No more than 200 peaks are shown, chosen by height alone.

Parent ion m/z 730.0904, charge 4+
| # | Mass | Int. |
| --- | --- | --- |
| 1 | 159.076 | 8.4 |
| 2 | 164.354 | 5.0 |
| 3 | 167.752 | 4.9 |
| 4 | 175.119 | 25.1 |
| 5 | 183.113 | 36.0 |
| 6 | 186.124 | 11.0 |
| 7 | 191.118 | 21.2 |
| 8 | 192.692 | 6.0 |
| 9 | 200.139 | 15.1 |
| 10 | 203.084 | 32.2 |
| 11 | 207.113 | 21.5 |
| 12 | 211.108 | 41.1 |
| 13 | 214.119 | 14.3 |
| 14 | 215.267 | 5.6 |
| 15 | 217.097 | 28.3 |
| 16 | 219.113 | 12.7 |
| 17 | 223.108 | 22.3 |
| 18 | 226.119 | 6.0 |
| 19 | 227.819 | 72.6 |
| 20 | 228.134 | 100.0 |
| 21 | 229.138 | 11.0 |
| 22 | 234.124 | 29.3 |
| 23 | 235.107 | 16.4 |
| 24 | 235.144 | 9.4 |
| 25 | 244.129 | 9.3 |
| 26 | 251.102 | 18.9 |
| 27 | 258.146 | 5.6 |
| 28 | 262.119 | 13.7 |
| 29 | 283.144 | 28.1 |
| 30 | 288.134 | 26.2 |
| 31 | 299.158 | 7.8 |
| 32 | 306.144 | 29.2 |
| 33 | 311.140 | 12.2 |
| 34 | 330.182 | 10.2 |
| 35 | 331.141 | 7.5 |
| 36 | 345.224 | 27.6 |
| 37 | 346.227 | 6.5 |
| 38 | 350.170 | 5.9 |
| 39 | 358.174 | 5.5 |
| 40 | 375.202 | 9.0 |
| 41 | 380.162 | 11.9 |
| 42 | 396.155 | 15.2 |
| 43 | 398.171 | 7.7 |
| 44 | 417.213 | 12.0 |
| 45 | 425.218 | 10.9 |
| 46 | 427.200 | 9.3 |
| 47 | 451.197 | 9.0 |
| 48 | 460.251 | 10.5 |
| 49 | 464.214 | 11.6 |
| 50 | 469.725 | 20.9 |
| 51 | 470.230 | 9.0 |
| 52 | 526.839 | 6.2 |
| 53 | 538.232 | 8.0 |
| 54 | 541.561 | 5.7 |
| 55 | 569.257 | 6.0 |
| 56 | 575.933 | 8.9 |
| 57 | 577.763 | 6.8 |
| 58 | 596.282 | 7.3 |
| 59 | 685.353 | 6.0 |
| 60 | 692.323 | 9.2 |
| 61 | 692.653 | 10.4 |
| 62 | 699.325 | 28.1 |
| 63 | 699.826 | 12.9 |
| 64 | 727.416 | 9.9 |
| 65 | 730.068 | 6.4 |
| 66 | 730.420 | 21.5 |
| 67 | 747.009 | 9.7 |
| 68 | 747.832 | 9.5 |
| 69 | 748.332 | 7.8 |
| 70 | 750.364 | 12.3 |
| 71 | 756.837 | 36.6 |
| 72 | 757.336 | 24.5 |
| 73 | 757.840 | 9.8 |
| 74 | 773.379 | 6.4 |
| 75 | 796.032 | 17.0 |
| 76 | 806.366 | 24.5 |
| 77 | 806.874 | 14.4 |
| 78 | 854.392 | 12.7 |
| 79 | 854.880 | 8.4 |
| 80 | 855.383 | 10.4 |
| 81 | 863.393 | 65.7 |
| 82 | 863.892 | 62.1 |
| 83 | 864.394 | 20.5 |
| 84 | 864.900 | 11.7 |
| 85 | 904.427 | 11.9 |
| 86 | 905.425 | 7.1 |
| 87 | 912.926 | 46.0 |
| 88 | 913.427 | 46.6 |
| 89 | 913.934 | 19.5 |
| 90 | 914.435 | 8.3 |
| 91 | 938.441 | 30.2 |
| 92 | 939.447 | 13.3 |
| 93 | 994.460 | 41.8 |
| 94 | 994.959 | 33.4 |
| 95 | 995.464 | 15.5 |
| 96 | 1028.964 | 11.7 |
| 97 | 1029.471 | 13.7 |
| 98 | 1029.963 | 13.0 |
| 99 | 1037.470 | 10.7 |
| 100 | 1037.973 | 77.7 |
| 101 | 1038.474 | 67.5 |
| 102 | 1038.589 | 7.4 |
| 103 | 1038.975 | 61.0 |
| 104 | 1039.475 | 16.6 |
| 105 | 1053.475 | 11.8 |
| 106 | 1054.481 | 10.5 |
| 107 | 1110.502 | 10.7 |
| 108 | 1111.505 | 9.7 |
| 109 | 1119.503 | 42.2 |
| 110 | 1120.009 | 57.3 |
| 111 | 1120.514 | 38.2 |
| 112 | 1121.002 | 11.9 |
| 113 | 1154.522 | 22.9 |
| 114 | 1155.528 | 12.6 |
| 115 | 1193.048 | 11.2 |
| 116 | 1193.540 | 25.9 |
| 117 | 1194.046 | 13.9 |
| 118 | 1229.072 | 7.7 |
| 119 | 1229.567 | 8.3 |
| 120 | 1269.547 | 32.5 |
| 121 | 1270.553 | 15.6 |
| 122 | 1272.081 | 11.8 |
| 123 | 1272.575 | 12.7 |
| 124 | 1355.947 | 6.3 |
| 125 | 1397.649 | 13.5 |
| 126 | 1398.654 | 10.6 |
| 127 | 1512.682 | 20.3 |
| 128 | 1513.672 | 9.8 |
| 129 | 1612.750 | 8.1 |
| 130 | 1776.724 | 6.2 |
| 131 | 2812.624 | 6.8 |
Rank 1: LNFSAFYSYVNVDKDTDSTH[+15.9949]HDAVR (prob. 0.55) / LNFSAFYSYVNVDKDTDSTHH[+15.9949]DAVR (prob. 0.30)
The site of the modification is ambiguous.
Measured neutral mass: 2916.332 Da
Explained peaks for the first candidate: 159.08 int(SA), 175.12 y1, 186.12 int(VN-CO), 191.12 int(AF-CO), 200.14 a2, 207.11 int(FS-CO), 211.11 b2-NH3, 214.12 int(VN), 217.10 int(FS-H2O), 219.11 int(AF), 223.11 int(YS-CO), 228.13 b2, 229.14 b2 M+1, 234.12 int(NF-CO), 235.11 int(FS), 244.13 int(DK), 251.10 int(YS), 262.12 int(NF), 283.14 int(FY-CO), 288.13 int(FSA-H2O), 299.16 y5++, 306.14 int(FSA), 311.14 int(FY), 345.22 y3, 346.23 y3 M+1, 350.17 int(SYV), 358.17 b3-NH3, 375.20 b3, 380.16 int(FYS-H2O), 398.17 int(FYS), 460.25 y4, 464.21 int(SYVN), 469.73 y8++, 470.23 y8++ M+1, 575.93 y15+++, 577.76 y10++, 692.32 y18+++, 692.65 y18+++ M+1, 699.33 y12++, 699.83 y12++ M+1, 747.83 y13-H2O++, 748.33 y13-H2O++ M+1, 750.36 y6, 756.84 y13++, 757.34 y13++ M+1, 757.84 y13++ M+2, 806.37 y14++, 806.87 y14++ M+1, 854.39 y15-H2O++, 854.88 y15-NH3++, 855.38 y15-NH3++ M+1, 863.39 y15++, 863.89 y15++ M+1, 864.39 y15++ M+2, 864.90 y15++ M+3, 912.93 y16++, 913.43 y16++ M+1, 913.93 y16++ M+2, 914.44 y16++ M+3, 938.44 y8, 939.45 y8 M+1, 994.46 y17++, 994.96 y17++ M+1, 995.46 y17++ M+2, 1028.96 y18-H2O++, 1029.47 y18-H2O++ M+1, 1029.96 y18-H2O++ M+2, 1037.97 y18++, 1038.47 y18++ M+1, 1038.98 y18++ M+2, 1039.48 y18++ M+3, 1053.48 y9, 1054.48 y9 M+1, 1110.50 y19-H2O++, 1119.50 y19++, 1120.01 y19++ M+1, 1120.51 y19++ M+2, 1154.52 y10, 1155.53 y10 M+1, 1193.05 y20++, 1193.54 y20++ M+1, 1194.05 y20++ M+2, 1269.55 y11, 1270.55 y11 M+1, 1272.08 y22++, 1272.58 y22++ M+1, 1397.65 y12, 1398.65 y12 M+1, 1512.68 y13

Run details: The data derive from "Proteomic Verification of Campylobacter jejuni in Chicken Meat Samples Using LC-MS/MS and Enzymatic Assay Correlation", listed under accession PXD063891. Source organism: Campylobacter jejuni. Experimental condition: material: bacterial colonies isolated from retail chicken meat; medium: selective agar, microaerobic, 37 °C; extract: whole-cell lysate, in-gel trypsin digest. Protease: trypsin. Measured on Orbitrap Exploris 240.